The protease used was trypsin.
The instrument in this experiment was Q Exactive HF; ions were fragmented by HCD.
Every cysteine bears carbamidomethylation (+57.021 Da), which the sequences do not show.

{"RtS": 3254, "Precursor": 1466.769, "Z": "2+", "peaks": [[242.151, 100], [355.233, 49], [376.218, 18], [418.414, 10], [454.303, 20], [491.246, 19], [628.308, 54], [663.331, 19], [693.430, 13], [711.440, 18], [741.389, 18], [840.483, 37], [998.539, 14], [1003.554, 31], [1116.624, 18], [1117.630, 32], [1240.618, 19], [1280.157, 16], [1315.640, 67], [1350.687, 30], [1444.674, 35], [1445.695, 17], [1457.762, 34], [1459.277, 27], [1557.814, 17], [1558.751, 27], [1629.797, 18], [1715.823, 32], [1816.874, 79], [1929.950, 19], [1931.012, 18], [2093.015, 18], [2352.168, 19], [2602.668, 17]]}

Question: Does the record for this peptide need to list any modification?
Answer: Negative.

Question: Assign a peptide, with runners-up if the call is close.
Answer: LQLVKEEYITSALESTEEKLHDAASK
Certainty: 0.99

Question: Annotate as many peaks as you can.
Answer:
mz,ion
376.218,y4
491.246,y5
628.308,y6
741.389,y7
998.539,y9
1315.640,y12
1444.674,y13
1715.823,y16
1816.874,y17
1929.950,y18
2093.015,y19
242.151,b2
355.233,b3
454.303,b4
711.440,b6
840.483,b7
1003.554,b8
1116.624,b9
693.430,b6-H2O
1457.762,p-H2O++

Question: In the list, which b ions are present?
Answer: b2, b3, b4, b6, b7, b8 and b9.

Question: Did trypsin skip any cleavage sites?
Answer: missed=2; after K5 and K19.